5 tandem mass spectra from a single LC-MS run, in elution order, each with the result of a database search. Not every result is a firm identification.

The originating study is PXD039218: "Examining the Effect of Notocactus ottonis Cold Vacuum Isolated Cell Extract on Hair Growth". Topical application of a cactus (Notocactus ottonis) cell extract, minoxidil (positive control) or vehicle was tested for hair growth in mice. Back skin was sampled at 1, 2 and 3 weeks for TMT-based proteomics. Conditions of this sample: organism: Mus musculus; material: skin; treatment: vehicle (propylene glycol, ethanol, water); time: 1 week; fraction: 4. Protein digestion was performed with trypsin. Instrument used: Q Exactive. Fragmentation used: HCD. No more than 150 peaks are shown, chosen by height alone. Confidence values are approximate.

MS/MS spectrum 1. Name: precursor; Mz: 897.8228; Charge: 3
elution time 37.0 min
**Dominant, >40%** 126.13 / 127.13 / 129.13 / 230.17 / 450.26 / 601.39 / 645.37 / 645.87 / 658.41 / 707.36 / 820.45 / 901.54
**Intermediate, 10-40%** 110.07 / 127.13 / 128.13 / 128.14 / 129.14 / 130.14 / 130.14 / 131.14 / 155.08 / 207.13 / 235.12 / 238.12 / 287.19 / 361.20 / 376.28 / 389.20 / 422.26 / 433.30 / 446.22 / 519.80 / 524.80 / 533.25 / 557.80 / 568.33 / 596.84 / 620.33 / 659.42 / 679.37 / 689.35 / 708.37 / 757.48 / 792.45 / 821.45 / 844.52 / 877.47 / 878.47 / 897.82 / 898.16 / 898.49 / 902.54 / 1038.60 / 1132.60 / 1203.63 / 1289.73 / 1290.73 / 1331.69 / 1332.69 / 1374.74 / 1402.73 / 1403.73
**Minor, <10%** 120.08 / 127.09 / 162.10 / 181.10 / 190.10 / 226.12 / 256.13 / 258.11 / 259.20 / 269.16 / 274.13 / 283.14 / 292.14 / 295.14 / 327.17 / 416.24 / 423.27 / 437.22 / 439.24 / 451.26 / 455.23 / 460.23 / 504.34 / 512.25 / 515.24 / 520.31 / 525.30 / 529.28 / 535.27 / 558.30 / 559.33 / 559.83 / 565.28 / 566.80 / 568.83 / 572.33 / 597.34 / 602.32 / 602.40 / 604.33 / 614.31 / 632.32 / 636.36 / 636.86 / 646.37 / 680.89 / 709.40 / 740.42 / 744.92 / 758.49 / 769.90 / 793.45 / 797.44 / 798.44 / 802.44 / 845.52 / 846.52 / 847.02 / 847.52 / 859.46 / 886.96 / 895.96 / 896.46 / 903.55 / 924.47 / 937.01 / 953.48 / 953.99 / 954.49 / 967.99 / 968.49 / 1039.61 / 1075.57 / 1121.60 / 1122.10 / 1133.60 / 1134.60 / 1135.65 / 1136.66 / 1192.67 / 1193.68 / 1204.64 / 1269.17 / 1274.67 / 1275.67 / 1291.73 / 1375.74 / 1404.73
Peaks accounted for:
ion	m/z
imm. H	110.07
reporter	126.13
internal-GP-CO	127.09
reporter	127.13
reporter	127.13
reporter	128.13
reporter	128.14
reporter	129.13
reporter	129.14
reporter	130.14
reporter	130.14
reporter	131.14
internal-GP	155.08
internal-PH-CO	207.13
internal-GAP	226.12
tag ion	230.17
internal-PH	235.12
internal-GPT-H2O	238.12
internal-GPT	256.13
internal-P[Oxidation]GS	258.11
a1	259.20
internal-GAPG	283.14
b1	287.19
internal-GPH	292.14
internal-PTGA	327.17
y1	376.28
internal-PGPH	389.20
a2	422.26
a2 iso1	423.27
y2	433.30
internal-PGPHG	446.22
b2	450.26
b2 iso1	451.26
internal-PTGAAG	455.23
y3	504.34
y9²⁺	519.80
y9²⁺ iso1	520.31
internal-PGPHGS	533.25
internal-PHGSVG	535.27
y10-H2O²⁺	559.33
y10-H2O²⁺ iso1	559.83
y10²⁺	568.33
y10²⁺ iso1	568.83
y11²⁺	596.84
y11²⁺ iso1	597.34
y4	601.39
b4-H2O	602.32
y4 iso1	602.40
b4	620.33
y12-H2O²⁺	636.36
y12-H2O²⁺ iso1	636.86
y12²⁺	645.37
y12²⁺ iso1	645.87
y12²⁺ iso2	646.37
y5	658.41
y5 iso1	659.42
a5	679.37
y13²⁺	680.89
b5-H2O	689.35
b5	707.36
b5 iso1	708.37
y14²⁺	709.40
y15²⁺	744.92
y6	757.48
y6 iso1	758.49
a6	792.45
a6 iso1	793.45
b6-H2O	802.44
b6	820.45
b6 iso1	821.45
y7	844.52
y7 iso1	845.52
y7 iso2	846.52
y7 iso3	847.52
b7	877.47
b7 iso1	878.47
b18-H2O²⁺	886.96
b18²⁺	895.96
b18²⁺ iso1	896.46
prec³⁺	897.82
prec³⁺ iso1	898.16
prec³⁺ iso2	898.49
y8	901.54
y8 iso1	902.54
y8 iso2	903.55
b19²⁺	924.47
b20²⁺	967.99
b20²⁺ iso1	968.49
y9	1038.60
y9 iso1	1039.61
b9	1075.57
y24²⁺	1121.60
y24²⁺ iso1	1122.10
b10	1132.60
b10 iso1	1133.60
b10 iso2	1134.60
y10	1135.65
y10 iso1	1136.66
y11	1192.67
y11 iso1	1193.68
b11	1203.63
b11 iso1	1204.64
b12	1274.67
b12 iso1	1275.67
y12	1289.73
y12 iso1	1290.73
y12 iso2	1291.73
b13	1331.69
b13 iso1	1332.69
a14	1374.74
a14 iso1	1375.74
b14	1402.73
b14 iso1	1403.73
b14 iso2	1404.73
Candidates, best first:
1. [TMT6plex]-GYP[Oxidation]GSIGPTGAAGAPGPHGSVGPAGK[TMT6plex] - 0.75

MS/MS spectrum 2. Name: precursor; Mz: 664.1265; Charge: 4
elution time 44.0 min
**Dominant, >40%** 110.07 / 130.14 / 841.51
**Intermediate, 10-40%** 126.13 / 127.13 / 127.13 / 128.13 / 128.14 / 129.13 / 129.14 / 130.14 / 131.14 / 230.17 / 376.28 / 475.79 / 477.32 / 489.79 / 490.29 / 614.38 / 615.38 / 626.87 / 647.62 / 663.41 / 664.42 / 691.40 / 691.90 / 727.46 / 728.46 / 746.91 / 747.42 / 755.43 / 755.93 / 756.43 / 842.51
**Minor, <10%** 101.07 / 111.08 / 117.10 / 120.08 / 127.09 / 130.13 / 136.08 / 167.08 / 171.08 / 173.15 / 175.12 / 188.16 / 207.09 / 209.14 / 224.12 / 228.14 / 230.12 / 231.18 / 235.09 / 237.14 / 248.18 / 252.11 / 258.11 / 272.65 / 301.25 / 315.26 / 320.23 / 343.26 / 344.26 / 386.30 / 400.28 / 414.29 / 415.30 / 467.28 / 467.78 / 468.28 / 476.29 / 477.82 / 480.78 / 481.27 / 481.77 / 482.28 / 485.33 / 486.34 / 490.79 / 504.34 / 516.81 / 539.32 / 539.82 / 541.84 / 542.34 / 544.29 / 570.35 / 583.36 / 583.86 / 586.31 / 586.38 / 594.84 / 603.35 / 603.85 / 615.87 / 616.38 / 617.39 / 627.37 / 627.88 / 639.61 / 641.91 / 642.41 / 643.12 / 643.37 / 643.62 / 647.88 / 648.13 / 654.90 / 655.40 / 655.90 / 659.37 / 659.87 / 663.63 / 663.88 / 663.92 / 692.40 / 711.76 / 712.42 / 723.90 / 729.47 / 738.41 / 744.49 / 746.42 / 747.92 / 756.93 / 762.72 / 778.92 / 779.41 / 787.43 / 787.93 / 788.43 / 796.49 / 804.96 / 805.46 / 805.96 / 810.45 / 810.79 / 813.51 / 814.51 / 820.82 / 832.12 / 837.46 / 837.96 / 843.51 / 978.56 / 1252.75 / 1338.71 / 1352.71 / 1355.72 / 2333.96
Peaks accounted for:
ion	m/z
imm. Q	101.07
imm. H	110.07
imm. H iso1	111.08
reporter	126.13
reporter	127.13
reporter	127.13
reporter	128.13
reporter	128.14
reporter	129.13
reporter	129.14
reporter	130.13
reporter	130.14
reporter	130.14
reporter	131.14
imm. Y	136.08
internal-HV-CO	209.14
internal-NH-CO	224.12
internal-LN	228.14
internal-QE-CO	230.12
tag ion	230.17
tag ion iso1	231.18
internal-HV	237.14
internal-NH	252.11
internal-QE	258.11
a1	315.26
b1	343.26
b1 iso1	344.26
y1	376.28
a2	386.30
b2	414.29
b2 iso1	415.30
y4²⁺	477.32
y4²⁺ iso1	477.82
b7-H2O²⁺	480.78
b7-NH3²⁺	481.27
b7-NH3²⁺ iso1	481.77
b7-NH3²⁺ iso2	482.28
b3	485.33
b3 iso1	486.34
b7²⁺	489.79
b7²⁺ iso1	490.29
b7²⁺ iso2	490.79
b8²⁺	539.32
b8²⁺ iso1	539.82
y5²⁺	541.84
y5²⁺ iso1	542.34
a4	586.38
b9-NH3²⁺	594.84
b9²⁺	603.35
b9²⁺ iso1	603.85
b4	614.38
b4 iso1	615.38
b4 iso2	616.38
b5	727.46
b5 iso1	728.46
b5 iso2	729.47
y9-CH4SO²⁺	755.43
y9-CH4SO²⁺ iso1	755.93
y9-CH4SO²⁺ iso2	756.43
y9-CH4SO²⁺ iso3	756.93
y9-NH3²⁺	778.92
y9-NH3²⁺ iso1	779.41
y9²⁺	787.43
y9²⁺ iso1	787.93
y9²⁺ iso2	788.43
a6	813.51
a6 iso1	814.51
b6	841.51
b6 iso1	842.51
b6 iso2	843.51
b7	978.56
y7-CH4SO	1252.75
Candidates, best first:
1. [TMT6plex]-LAAELNHVQESM[Oxidation]EGYK[TMT6plex]K[TMT6plex] with an M+3 precursor - 0.99
Share of listed intensity explained: 72%
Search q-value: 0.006
Protein match: Keratin, type II cuticular 87 (Krt87, Q6IMF0)

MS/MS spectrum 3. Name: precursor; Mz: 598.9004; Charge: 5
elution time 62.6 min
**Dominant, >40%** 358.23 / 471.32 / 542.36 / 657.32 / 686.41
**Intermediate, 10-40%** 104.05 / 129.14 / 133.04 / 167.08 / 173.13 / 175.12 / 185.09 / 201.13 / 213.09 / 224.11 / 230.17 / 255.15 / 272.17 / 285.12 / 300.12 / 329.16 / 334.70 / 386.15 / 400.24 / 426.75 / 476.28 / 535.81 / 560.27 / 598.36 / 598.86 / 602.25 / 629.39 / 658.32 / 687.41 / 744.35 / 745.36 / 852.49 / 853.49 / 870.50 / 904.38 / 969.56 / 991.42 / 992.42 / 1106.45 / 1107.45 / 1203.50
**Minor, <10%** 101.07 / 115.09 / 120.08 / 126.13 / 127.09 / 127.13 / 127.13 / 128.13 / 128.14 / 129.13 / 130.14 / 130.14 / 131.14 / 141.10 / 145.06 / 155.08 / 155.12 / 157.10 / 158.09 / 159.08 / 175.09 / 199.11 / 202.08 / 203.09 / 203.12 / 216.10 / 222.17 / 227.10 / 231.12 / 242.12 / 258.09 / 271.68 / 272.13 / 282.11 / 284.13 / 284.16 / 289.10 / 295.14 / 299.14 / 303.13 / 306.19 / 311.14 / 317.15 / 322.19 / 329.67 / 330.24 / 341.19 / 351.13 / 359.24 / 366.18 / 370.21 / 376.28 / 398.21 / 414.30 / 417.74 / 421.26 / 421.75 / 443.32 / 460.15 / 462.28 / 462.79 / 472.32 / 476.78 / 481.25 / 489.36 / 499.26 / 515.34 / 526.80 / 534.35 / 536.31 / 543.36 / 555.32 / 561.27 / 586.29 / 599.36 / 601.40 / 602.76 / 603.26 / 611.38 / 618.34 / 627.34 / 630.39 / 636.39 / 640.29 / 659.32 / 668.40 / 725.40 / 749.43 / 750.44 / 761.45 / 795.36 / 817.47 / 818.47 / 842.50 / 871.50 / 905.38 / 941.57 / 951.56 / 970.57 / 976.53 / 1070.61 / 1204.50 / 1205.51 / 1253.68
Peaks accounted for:
ion	m/z
imm. Q	101.07
imm. M	104.05
reporter	126.13
internal-GP-CO	127.09
reporter	127.13
reporter	127.13
reporter	128.13
reporter	128.14
reporter	129.13
reporter	129.14
reporter	130.14
reporter	130.14
reporter	131.14
imm. C(cam)	133.04
internal-SG	145.06
internal-GP	155.08
internal-PS-CO	157.10
y1-NH3	158.09
internal-AS	159.08
internal-PS-H2O	167.08
internal-VT-CO	173.13
internal-MA-CO	175.09
y1	175.12
internal-PS	185.09
internal-VT	201.13
internal-GGS	202.08
internal-MA	203.09
internal-VM-CO	203.12
internal-PD	213.09
internal-ASG	216.10
internal-SGP-H2O	224.11
tag ion	230.17
internal-VM	231.12
internal-SGP	242.12
y2-NH3	255.15
internal-PC[Carbamidomethyl]	258.09
y4-NH3²⁺	272.13
y2	272.17
internal-PDS-H2O	282.11
internal-APD	284.13
internal-PSV	284.16
internal-C[Carbamidomethyl]Q	289.10
internal-PDS	300.12
internal-TGGS	303.13
y5²⁺	329.16
y5²⁺ iso1	329.67
a1	330.24
internal-GPSV	341.19
b1	358.23
b1 iso1	359.24
internal-PC[Carbamidomethyl]Q	386.15
y3	400.24
a2	443.32
internal-PDSC[Carbamidomethyl]	460.15
b2	471.32
b2 iso1	472.32
internal-PSVTGG	499.26
b3	542.36
b3 iso1	543.36
y4	560.27
y4 iso1	561.27
a4	601.40
y10²⁺	602.25
y10²⁺ iso1	602.76
y10²⁺ iso2	603.26
b4-H2O	611.38
b4	629.39
b4 iso1	630.39
y5-NH3	640.29
y5	657.32
y5 iso1	658.32
y5 iso2	659.32
b5-H2O	668.40
b5	686.41
b5 iso1	687.41
y6	744.35
y6 iso1	745.36
a7	842.50
b7-H2O	852.49
b7-H2O iso1	853.49
b7	870.50
b7 iso1	871.50
y7	904.38
y7 iso1	905.38
a8	941.57
b8-H2O	951.56
b8	969.56
b8 iso1	970.57
y8	991.42
y8 iso1	992.42
b9	1070.61
y9	1106.45
y9 iso1	1107.45
y10	1203.50
y10 iso1	1204.50
y10 iso2	1205.51
b12-H2O	1253.68
Candidates, best first:
1. [TMT6plex]-QIASGPSVTGGSITVMAPDSC[Carbamidomethyl]SPC[Carbamidomethyl]QPR with an M+1 precursor - 0.99
Share of listed intensity explained: 77%
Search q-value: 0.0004
Protein match: Keratin, type II cuticular 87 (Krt87, Q6IMF0)

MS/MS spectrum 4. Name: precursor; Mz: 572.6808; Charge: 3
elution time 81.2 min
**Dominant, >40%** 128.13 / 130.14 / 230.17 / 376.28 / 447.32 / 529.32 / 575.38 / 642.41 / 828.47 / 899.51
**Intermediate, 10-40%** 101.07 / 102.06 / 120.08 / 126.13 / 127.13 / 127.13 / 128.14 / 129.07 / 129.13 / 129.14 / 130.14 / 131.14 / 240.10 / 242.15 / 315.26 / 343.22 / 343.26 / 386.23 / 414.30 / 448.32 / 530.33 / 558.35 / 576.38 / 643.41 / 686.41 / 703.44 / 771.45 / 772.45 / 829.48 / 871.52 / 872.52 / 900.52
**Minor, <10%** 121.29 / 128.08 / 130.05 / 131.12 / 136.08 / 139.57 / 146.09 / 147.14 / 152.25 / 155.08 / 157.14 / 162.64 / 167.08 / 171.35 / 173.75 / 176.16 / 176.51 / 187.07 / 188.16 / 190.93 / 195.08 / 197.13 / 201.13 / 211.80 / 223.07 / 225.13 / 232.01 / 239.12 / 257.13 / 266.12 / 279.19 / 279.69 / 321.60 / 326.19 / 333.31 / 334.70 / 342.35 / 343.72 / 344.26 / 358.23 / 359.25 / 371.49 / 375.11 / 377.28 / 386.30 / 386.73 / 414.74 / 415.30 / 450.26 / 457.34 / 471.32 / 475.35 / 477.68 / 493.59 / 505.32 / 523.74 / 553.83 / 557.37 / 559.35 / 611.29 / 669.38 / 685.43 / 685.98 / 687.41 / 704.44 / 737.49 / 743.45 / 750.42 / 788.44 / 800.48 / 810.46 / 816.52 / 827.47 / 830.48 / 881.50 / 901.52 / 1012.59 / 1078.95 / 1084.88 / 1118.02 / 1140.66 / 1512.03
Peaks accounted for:
ion	m/z
imm. Q	101.07
imm. E	102.06
reporter	126.13
reporter	127.13
reporter	127.13
reporter	128.13
reporter	128.14
internal-GA	129.07
reporter	129.13
reporter	129.14
reporter	130.14
reporter	130.14
reporter	131.14
internal-AD	187.07
tag ion	230.17
internal-LQ	242.15
internal-QQ	257.13
a1	315.26
b1	343.26
b1 iso1	344.26
y1-NH3	359.25
y1	376.28
y1 iso1	377.28
a2	386.30
b2	414.30
b2 iso1	415.30
y2	447.32
y2 iso1	448.32
b3	529.32
b3 iso1	530.33
y3-H2O	557.37
y3-NH3	558.35
y3-NH3 iso1	559.35
y3	575.38
y3 iso1	576.38
b4	642.41
b4 iso1	643.41
y4-H2O	685.43
y4-NH3	686.41
y4-NH3 iso1	687.41
y4	703.44
y4 iso1	704.44
a5	743.45
b5	771.45
b5 iso1	772.45
a6	800.48
b6-H2O	810.46
y5	816.52
b6	828.47
b6 iso1	829.48
b6 iso2	830.48
a7	871.52
a7 iso1	872.52
b7-H2O	881.50
b7	899.51
b7 iso1	900.52
b7 iso2	901.52
b8	1012.59
b9	1140.66
Candidates, best first:
1. [TMT6plex]-LADLEGALQQAK[TMT6plex] with an M+1 precursor - 0.99
Share of listed intensity explained: 83%
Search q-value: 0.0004
Protein match: Keratin, type II cuticular Hb4 (Krt84, Q99M73)

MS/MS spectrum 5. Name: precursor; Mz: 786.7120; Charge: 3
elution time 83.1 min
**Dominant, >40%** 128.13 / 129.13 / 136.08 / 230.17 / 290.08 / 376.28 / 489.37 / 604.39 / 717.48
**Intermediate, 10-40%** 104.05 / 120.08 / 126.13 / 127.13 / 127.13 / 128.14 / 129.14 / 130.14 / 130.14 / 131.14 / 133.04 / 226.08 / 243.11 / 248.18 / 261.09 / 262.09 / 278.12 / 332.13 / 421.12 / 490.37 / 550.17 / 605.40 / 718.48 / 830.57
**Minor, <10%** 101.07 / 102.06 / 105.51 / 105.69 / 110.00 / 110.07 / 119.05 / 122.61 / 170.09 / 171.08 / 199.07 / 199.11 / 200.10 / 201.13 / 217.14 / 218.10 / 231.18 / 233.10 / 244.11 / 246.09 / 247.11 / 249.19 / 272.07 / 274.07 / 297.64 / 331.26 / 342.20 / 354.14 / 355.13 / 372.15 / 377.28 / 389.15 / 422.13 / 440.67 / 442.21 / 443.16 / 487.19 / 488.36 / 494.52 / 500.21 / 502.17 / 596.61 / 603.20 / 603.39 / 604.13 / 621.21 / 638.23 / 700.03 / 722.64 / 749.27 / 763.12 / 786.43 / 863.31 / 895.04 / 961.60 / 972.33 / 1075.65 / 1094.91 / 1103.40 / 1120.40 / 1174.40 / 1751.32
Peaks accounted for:
ion	m/z
imm. Q	101.07
imm. E	102.06
imm. M	104.05
reporter	126.13
reporter	127.13
reporter	127.13
reporter	128.13
reporter	128.14
reporter	129.13
reporter	129.14
reporter	130.14
reporter	130.14
reporter	131.14
a1	133.04
imm. Y	136.08
internal-AQ	200.10
internal-NM-CO	218.10
tag ion	230.17
tag ion iso1	231.18
internal-EM-CO	233.10
internal-QN	243.11
internal-QN iso1	244.11
internal-NM	246.09
internal-EM	261.09
a2	262.09
b2-H2O	272.07
internal-YN	278.12
b2	290.08
internal-MEA	332.13
internal-LLD	342.20
internal-NQE-H2O	354.14
internal-NQE	372.15
y1	376.28
y1 iso1	377.28
b3	421.12
b3 iso1	422.13
internal-AQNQ	442.21
y2	489.37
y2 iso1	490.37
internal-QNQE	500.21
b4	550.17
b5-H2O	603.20
y3	604.39
y3 iso1	605.40
b5	621.21
y4	717.48
y4 iso1	718.48
b6	749.27
y5	830.57
b7	863.31
y6	961.60
y7	1075.65
b9	1120.40
Candidates, best first:
1. C[Carbamidomethyl]EMEAQNQEYNMLLDIK[TMT6plex] - 0.99
Share of listed intensity explained: 82%
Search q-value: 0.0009
Protein match: Keratin, type I cytoskeletal 15 (Krt15, Q61414)